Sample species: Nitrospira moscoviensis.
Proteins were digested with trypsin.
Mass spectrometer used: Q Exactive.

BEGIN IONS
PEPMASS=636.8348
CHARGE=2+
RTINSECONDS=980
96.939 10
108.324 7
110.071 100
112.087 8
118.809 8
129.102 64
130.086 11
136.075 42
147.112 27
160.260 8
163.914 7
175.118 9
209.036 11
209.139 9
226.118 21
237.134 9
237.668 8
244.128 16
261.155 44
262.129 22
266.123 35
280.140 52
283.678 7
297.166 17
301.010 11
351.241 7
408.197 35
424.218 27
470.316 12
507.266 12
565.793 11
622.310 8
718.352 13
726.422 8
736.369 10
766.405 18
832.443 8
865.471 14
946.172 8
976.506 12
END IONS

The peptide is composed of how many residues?
Residues: 12.

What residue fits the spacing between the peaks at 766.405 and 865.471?
The gap comes to 99.066. The residue that fits is valine (V), residue mass 99.068.

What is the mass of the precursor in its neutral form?
Using (m/z − 1.00728) × 2, the mass is 1271.655 Da.

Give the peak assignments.
mz,ion
147.112,y1
261.155,y2
424.218,y3
766.405,y7
865.471,y8
565.793,y10 2+
280.140,b3
408.197,b4
507.266,b5
736.369,b8
129.102,y1-H2O
130.086,y1-NH3
244.128,y2-NH3
976.506,y9-NH3
262.129,b3-H2O
718.352,b8-H2O
266.123,int HQ
110.071,immonium H
136.075,immonium Y

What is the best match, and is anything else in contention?
* AAHQVAGTLYNK [near certain]

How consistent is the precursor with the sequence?
Taking 636.8384 as the calculated m/z, the error equals -5.6 ppm.

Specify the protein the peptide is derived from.
D-3-phosphoglycerate dehydrogenase (serA, A0A0K2GHQ9), residues 426 to 437.

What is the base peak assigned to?
The ion observed at m/z 110.071 is immonium H. It represents the immonium ion of histidine.